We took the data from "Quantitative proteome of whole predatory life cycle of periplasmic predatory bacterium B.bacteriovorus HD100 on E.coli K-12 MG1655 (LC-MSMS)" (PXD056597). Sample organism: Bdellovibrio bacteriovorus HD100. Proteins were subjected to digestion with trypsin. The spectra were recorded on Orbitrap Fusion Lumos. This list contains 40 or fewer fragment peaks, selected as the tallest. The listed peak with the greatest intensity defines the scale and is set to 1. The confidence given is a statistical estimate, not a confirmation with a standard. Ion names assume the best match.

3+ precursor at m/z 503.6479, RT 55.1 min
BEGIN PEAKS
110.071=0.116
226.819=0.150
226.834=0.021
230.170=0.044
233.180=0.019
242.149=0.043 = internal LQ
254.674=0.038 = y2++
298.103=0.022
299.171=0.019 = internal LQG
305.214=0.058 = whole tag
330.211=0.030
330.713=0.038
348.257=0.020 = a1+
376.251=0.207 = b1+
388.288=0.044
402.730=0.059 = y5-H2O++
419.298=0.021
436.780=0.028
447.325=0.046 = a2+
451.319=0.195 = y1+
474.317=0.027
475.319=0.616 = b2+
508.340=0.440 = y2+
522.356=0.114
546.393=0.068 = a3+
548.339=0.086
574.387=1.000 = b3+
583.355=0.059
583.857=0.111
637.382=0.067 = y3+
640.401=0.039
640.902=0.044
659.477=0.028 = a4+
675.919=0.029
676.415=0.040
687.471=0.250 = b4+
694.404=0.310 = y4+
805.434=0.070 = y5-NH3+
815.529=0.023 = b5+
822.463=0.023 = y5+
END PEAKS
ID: [+304.2071]-AVVLQGEGK[+304.2071]
Confidence: 99%
Lower-ranked matches: -
Modified residues: a TMTpro tag on the N-terminus and a TMTpro tag on K9 | Error: -0.0 ppm | Intensity explained: 77% | Backbone bonds with an ion: 8 of 8 | Precursor neutral mass: 1507.922 Da